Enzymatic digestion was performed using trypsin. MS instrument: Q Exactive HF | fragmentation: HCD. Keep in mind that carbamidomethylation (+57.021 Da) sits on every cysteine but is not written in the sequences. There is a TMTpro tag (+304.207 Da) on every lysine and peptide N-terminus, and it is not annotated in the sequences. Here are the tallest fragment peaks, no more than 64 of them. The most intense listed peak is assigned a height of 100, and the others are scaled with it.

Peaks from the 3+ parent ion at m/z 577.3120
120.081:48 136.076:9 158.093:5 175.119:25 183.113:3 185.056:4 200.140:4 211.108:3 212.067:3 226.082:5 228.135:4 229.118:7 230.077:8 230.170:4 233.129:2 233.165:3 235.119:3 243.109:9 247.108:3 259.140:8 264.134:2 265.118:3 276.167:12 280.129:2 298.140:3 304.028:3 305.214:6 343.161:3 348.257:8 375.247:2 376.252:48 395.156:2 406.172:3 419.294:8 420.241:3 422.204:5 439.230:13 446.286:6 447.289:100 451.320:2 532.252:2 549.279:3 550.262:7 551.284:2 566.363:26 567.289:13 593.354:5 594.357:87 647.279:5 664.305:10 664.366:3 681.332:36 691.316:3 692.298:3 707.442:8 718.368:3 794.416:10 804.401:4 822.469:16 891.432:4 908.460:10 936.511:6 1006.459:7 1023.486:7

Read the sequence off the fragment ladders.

The precursor at m/z 577.3120, charge 3+, has a neutral mass of 1728.914 Da.

Beginning at water plus a proton (19.018), read the y ions from the C-terminus:
y1 175.119: +156.101 = R
y2 276.167: +101.048 = T
y3 439.230: +163.063 = Y
y4 567.289: +128.059 = Q
y5 681.332: +114.043 = N
y6 794.416: +113.084 = L/I
y7 908.460: +114.044 = N
y8 1023.486: +115.026 = D
Whole peptide (MH+) minus the last y ion: 706.44 = a gap, not read here

b series, read from the N-terminus, beginning at a proton (1.007):
b1 376.252: +375.245 = A with the terminal +304.21
b2 447.289: +71.037 = A
b3 594.357: +147.068 = F
b4 707.442: +113.085 = L/I
b5 822.469: +115.027 = D
b6 936.511: +114.042 = N

Sequence matched: AAFIDNLNQYTR (theoretical mass 1728.912 Da). The masses do not tell L from I, so that choice is not read from the ladders.

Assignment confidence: 99%
Explained peaks: [(120.081, "imm. F"), (136.076, "imm. Y"), (158.093, "y1-NH3"), (175.119, "y1"), (200.140, "int NL-CO"), (228.135, "int NL"), (229.118, "int ID"), (230.077, "int DN"), (243.109, "int NQ"), (247.108, "int YT-H2O"), (259.140, "y2-NH3"), (265.118, "int YT"), (276.167, "y2"), (305.214, "intact tag"), (343.161, "int IDN"), (348.257, "a1"), (376.252, "b1"), (406.172, "int NQY"), (419.294, "a2"), (422.204, "y3-NH3"), (439.230, "y3"), (447.289, "b2"), (549.279, "y4-H2O"), (550.262, "y4-NH3"), (566.363, "a3"), (567.289, "y4"), (594.357, "b3"), (664.305, "y5-NH3"), (681.332, "y5"), (707.442, "b4"), (794.416, "y6"), (822.469, "b5"), (891.432, "y7-NH3"), (908.460, "y7"), (936.511, "b6"), (1006.459, "y8-NH3"), (1023.486, "y8")]